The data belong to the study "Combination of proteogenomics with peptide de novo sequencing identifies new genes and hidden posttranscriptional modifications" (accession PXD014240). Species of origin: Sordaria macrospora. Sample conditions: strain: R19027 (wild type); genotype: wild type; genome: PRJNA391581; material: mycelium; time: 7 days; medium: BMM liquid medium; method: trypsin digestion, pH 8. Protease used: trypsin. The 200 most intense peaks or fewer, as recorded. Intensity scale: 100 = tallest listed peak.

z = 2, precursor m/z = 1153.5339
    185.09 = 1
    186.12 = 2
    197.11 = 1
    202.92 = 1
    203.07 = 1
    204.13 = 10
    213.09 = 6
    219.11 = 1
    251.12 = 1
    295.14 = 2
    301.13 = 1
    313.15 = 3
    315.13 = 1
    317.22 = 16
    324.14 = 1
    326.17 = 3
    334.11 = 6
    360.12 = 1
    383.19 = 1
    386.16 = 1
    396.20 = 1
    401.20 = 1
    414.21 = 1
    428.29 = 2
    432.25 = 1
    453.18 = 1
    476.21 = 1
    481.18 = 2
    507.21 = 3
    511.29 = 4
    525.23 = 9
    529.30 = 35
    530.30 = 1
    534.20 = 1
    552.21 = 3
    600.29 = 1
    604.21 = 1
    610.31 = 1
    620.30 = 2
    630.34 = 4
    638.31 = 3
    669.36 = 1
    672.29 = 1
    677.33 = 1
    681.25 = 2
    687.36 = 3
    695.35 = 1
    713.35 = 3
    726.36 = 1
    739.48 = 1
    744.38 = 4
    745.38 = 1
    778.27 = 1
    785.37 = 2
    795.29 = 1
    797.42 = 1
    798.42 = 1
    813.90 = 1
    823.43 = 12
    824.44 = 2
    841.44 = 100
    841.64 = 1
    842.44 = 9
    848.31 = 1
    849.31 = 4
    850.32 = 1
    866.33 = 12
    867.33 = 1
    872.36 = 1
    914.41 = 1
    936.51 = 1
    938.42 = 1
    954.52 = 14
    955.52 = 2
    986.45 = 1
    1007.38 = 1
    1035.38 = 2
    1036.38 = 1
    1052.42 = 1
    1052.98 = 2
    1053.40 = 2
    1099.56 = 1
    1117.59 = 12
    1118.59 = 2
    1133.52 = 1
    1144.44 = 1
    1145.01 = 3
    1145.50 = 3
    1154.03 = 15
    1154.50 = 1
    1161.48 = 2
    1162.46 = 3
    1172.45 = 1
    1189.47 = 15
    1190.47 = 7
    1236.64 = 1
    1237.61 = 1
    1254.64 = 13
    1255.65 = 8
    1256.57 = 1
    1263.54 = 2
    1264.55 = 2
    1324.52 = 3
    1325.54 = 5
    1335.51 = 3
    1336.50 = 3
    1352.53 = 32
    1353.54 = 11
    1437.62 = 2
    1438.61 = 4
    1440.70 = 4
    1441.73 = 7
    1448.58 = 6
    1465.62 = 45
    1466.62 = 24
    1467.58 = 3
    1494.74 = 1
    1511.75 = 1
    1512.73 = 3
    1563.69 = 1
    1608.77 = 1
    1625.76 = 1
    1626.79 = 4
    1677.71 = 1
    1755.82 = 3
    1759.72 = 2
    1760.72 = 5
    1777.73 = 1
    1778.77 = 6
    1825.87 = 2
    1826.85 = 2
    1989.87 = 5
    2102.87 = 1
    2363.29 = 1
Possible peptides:
- SDMFAENAWHYIPGGTPDLGK (prob. 0.99)
Modifications: none; Molecular formula: C104H148N26O32S; Theoretical neutral mass: 2305.0474 Da; Intensity explained: 80%; Backbone bonds with an ion: 18 of 20; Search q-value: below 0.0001
Peak identities: int PD-CO (185.09); y2-H2O (186.12); b2 (203.07); y2 (204.13); int PD (213.09); int FA (219.11); int HY (301.13); int PGGT (313.15); int AEN (315.13); y3 (317.22); int WH (324.14); int PDL (326.17); b3 (334.11); int PDLG (383.19); int AENA (386.16); int HYI (414.21); y4 (432.25); b4 (481.18); y5-H2O (511.29); int PGGTPD (525.23); y5 (529.30); y5+i (530.30); b5-H2O (534.20); b5 (552.21); int WHYI (600.29); y6 (630.34); y7-H2O (669.36); b6 (681.25); y7 (687.36); y8 (744.38); y8+i (745.38); b7-NH3 (778.27); b7 (795.29); y9-H2O (823.43); y9-H2O+i (824.44); y9 (841.44); y9+i (842.44); b8-H2O (848.31); b8-NH3 (849.31); b8 (866.33); b8+i (867.33); y10-H2O (936.51); y10 (954.52); y10+i (955.52); b9-NH3 (1035.38); b9-NH3+i (1036.38); b9 (1052.42); y11-H2O (1099.56); y11 (1117.59); y11+i (1118.59); prec-NH3^2 (1145.01); b10-NH3 (1172.45); b10 (1189.47); b10+i (1190.47); y12-H2O (1236.64); y12-NH3 (1237.61); y12 (1254.64); y12+i (1255.65); b11-NH3 (1335.51); b11 (1352.53); b11+i (1353.54); a12 (1437.62); y13 (1440.70); b12-NH3 (1448.58); b12 (1465.62); b12+i (1466.62); y14-NH3 (1494.74); y14 (1511.75); y15-NH3 (1608.77); b16-NH3 (1760.72); y17 (1825.87); b18 (1989.87)